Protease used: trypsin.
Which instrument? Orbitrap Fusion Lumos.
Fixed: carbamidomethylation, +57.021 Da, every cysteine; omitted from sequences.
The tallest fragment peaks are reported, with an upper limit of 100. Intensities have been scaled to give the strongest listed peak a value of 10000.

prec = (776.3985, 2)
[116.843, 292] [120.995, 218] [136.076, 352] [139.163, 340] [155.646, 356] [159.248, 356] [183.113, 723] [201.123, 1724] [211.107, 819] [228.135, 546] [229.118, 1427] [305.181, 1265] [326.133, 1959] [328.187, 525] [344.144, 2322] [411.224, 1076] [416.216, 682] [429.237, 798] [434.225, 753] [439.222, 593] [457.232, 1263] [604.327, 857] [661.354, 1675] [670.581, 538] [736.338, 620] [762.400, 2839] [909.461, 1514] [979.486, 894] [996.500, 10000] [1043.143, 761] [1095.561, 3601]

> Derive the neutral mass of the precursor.
1550.782 Da, i.e. (m/z − 1.00728) × 2.

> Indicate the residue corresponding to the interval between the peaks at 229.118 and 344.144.
Spacing 115.026 -> aspartate (D), residue mass 115.027.

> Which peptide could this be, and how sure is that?
  EVDLVSFTGGIETGK [near certain, 99%]

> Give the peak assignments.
{"996.500": "y10", "1095.561": "y11", "762.400": "y8", "344.144": "b3", "326.133": "b3-H2O", "201.123": "a2", "661.354": "y7", "909.461": "y9", "229.118": "b2", "305.181": "y3", "457.232": "b4", "979.486": "y10-NH3", "604.327": "y6", "211.107": "b2-H2O", "429.237": "a4", "434.225": "y4", "416.216": "y4-H2O", "439.222": "b4-H2O", "228.135": "internal GGI", "328.187": "internal VDL"}

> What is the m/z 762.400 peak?
At m/z 762.400 the ion is y8, which denotes the last 8 residues (TGGIETGK), charge 1+.

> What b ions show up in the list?
b2, b3 and b4.

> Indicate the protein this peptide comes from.
Betaine-aldehyde dehydrogenase (betB, A0A898CNC5), residues 225 to 239; number of other genes with the same peptide: 5.